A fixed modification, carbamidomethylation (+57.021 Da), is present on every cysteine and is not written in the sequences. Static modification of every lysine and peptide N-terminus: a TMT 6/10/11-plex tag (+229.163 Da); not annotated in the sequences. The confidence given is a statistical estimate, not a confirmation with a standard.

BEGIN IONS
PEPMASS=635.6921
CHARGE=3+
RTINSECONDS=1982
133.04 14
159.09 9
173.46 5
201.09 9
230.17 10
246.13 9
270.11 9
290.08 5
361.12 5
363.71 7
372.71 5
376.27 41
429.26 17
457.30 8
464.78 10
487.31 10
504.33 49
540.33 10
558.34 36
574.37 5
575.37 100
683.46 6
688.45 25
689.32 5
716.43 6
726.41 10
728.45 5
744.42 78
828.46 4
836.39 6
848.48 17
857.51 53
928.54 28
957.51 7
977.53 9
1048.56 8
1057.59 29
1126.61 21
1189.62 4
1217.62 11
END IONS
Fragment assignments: 133.04 C(cam) immonium; 159.09 W immonium; 201.09 int(AE); 230.17 tag ion; 290.08 int(EC); 361.12 int(AEC); 376.27 y1; 457.30 b2; 487.31 y2-NH3; 504.33 y2; 540.33 b3-H2O; 558.34 b3; 575.37 y3; 688.45 y4; 716.43 a4; 726.41 b4-H2O; 744.42 b4; 848.48 y5; 857.51 b5; 928.54 b6; 977.53 y6; 1048.56 y7; 1057.59 b7; 1189.62 a8; 1217.62 b8
Peptide call: NITWIAECIAQK, probability 99%
Modifications: only the fixed ones; Theoretical neutral mass: 1904.0595 Da; Matched intensity: 83%; Backbone bonds with an ion: 10 of 11; Source protein: V-type proton ATPase subunit (CTHT_0006530, G0RYF7)

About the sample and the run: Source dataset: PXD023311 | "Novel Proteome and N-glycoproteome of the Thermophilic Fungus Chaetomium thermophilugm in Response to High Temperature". The sample originates from Thermochaetoides thermophila. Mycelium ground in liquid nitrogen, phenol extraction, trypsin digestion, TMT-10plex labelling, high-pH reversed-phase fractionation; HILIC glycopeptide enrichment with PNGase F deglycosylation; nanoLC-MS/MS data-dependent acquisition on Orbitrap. The sample: strain: CGMCC 3.17990; material: mycelium; medium: CCM medium; time: 3 days growth; temperature: 30, 50 and 55 °C mixed in one TMT set; fraction: 4. Digest: trypsin. Mass spectrometer Q Exactive Plus, fragmentation HCD.